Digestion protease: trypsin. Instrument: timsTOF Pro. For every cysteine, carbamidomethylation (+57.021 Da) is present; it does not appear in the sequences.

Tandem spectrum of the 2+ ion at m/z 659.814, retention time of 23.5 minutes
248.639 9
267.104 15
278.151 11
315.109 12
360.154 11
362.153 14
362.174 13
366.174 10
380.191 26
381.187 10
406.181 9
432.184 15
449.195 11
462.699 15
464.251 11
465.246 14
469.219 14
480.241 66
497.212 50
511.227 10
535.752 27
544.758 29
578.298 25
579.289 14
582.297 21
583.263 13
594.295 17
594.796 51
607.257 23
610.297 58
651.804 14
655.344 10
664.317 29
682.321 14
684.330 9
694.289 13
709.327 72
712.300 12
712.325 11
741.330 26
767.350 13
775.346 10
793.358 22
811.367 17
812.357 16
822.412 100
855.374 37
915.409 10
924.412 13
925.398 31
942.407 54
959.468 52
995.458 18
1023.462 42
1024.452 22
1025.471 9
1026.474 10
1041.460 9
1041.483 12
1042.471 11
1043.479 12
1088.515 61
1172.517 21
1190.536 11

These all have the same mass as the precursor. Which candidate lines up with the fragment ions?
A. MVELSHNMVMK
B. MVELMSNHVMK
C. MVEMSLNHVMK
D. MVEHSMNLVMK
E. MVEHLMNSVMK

E, i.e. MVEHLMNSVMK.

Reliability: 0.99
Peaks accounted for:
| m/z | ion |
|---|---|
| 278.151 | y(2) +MK |
| 464.251 | y(4) +SV |
| 578.298 | y(5) +N |
| 709.327 | y(6) +M |
| 822.412 | y(7) +L |
| 959.468 | y(8) +H |
| 480.241 | y(8)^2+ |
| 1088.515 | y(9) +E |
| 544.758 | y(9)^2+ |
| 594.295 | y(10)^2+ +V |
| 360.154 | b(3) +MVE |
| 497.212 | b(4) +H |
| 610.297 | b(5) +L |
| 741.330 | b(6) +M |
| 855.374 | b(7) +N |
| 942.407 | b(8) +S |
| 1041.483 | b(9) +V |
| 1172.517 | b(10) +M |
| 535.752 | y(9)-18^2+ |
| 362.174 | b(6)-18^2+ |
| 924.412 | b(8)-18 |
| 925.398 | b(8)-17 |
| 462.699 | b(8)-18^2+ |
| 1023.462 | b(9)-18 |
| 1024.452 | b(9)-17 |
| 469.219 | a(4) |
| 582.297 | a(5) |
| 267.104 | internal-EH |
| 366.174 | internal-VEH |
| 380.191 | internal-EHL |
| 432.184 | internal-MNSV |
| 511.227 | internal-EHLM |